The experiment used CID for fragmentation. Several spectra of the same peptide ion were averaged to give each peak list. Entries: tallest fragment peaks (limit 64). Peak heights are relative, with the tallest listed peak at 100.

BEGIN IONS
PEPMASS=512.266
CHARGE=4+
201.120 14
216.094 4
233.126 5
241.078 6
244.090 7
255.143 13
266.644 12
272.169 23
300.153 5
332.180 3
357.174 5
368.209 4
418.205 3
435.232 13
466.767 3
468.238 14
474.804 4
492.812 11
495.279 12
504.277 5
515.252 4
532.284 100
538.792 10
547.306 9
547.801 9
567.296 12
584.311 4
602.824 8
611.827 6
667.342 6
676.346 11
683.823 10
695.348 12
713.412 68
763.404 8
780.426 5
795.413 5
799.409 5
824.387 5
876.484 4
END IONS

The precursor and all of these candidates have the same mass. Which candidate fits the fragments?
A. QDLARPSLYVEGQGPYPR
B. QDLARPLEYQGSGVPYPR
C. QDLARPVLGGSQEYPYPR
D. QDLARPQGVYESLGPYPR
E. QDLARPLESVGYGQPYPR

QDLARPVLGGSQEYPYPR, choice C. Matches among the b and y ions: 7 for A, 7 for B, 14 for C, 7 for D and 7 for E.

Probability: 0.99
Matched peaks: [(532.28, "y4"), (272.17, "y2"), (255.14, "y2-NH3"), (435.23, "y3"), (495.28, "b10-H2O^2"), (695.35, "y5"), (266.64, "y4^2"), (676.35, "b13^2"), (538.79, "b11-H2O^2"), (547.80, "b11^2"), (602.82, "b12-H2O^2"), (763.40, "b7-NH3"), (244.09, "b2"), (667.34, "b13-H2O^2"), (611.83, "b12^2"), (780.43, "b7"), (300.15, "internal DLA"), (357.17, "b3"), (504.28, "b10^2"), (824.39, "y6"), (584.31, "b5"), (216.09, "a2"), (876.48, "b8-NH3"), (515.25, "y4-NH3"), (466.77, "b9-H2O^2"), (418.21, "y3-NH3"), (332.18, "b6-H2O^2")]